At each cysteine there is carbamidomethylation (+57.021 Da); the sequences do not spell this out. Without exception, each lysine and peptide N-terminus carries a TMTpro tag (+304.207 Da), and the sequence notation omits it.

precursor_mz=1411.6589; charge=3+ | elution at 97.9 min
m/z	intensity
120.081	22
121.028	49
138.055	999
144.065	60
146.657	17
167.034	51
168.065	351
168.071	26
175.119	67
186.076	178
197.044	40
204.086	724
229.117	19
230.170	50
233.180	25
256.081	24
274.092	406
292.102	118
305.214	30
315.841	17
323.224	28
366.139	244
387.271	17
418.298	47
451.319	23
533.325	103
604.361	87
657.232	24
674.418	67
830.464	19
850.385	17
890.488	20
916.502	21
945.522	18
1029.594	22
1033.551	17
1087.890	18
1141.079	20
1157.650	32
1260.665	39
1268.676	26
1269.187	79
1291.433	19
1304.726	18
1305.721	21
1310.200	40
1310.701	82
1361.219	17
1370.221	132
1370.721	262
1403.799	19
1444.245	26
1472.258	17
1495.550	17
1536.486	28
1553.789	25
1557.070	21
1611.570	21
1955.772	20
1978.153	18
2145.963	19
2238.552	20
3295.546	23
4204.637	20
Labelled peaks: 175.119 [y1 +R], 387.271 [y3 +LV], 674.418 [y6 +STV], 890.488 [y8 +TD], 418.298 [b1 +L], 533.325 [b2 +D], 604.361 [b3 +A], 916.502 [b6 +PTN], 1029.594 [b7 +L], 1157.650 [b8 +Q], 1304.726 [b9 +F], 1403.799 [b10 +V], 138.055 [HexNAc fragment oxonium], 144.065 [HexNAc fragment oxonium], 168.065 [HexNAc-2H2O oxonium], 186.076 [HexNAc-H2O oxonium], 204.086 [HexNAc oxonium], 366.139 [HexHexNAc oxonium], 1268.676 [Y0^2], 1370.221 [Y1^2], 120.081 [imm. F], 305.214 [cleaved tag], 1305.721 [b9 M+1], 1370.721 [Y1^2 M+1]
Rank 1: LDAPTNLQFVNETDSTVLVR plus an N-glycan near 1696 Da; its composition is open, taking the precursor as the M+1 isotope peak - strong
Neutral mass: 4231.955 Da

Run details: Source species: Homo sapiens. The digest was prepared with trypsin. Acquisition: HCD on Orbitrap Exploris 480.